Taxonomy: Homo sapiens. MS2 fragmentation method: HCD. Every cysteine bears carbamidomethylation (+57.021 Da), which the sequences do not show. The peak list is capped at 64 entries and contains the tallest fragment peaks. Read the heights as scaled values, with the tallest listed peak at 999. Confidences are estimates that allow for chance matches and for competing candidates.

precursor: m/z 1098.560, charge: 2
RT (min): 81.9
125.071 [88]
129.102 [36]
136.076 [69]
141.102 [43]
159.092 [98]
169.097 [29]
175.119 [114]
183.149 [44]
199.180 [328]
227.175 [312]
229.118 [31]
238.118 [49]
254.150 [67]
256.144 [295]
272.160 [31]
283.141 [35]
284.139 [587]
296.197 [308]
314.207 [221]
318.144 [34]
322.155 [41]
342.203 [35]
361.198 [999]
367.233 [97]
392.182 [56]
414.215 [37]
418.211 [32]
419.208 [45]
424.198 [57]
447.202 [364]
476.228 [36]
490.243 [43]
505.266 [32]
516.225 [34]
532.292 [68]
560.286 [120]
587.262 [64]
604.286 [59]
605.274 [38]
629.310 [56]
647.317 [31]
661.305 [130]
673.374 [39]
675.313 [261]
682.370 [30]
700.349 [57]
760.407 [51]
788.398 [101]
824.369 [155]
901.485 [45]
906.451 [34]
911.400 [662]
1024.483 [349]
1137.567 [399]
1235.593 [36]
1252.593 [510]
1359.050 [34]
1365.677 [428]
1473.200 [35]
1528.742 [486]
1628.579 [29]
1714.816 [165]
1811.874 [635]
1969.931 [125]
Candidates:
#1 ILSAPWYLDLISYGQDWR (very strong, 99%)
Chemical formula: C105H150N24O28 | Intensity explained: 88% | Bond coverage: 16 of 17 | Organism: Homo sapiens | Precursor neutral mass: 2195.105 Da | Residues whose order the peaks leave open: none
Ions assigned:
175.12,y1
361.20,y2
476.23,y3
604.29,y4
661.31,y5
824.37,y6
911.40,y7
1024.48,y8
1137.57,y9
1252.59,y10
1365.68,y11
1528.74,y12
1714.82,y13
1811.87,y14
1969.93,y16
227.18,b2
314.21,b3
587.26,y4-NH3
560.29,y9-H2O++
296.20,b3-H2O
367.23,b4-H2O
199.18,a2
141.10,int AP-CO
169.10,int AP
229.12,int LD
254.15,int LSA-H2O
256.14,int PW-CO
272.16,int LSA
284.14,int PW
342.20,int LDL
392.18,int YLD
447.20,int PWY
505.27,int YLDL
675.31,int PWYLD
788.40,int PWYLDL
136.08,immonium Y
159.09,immonium W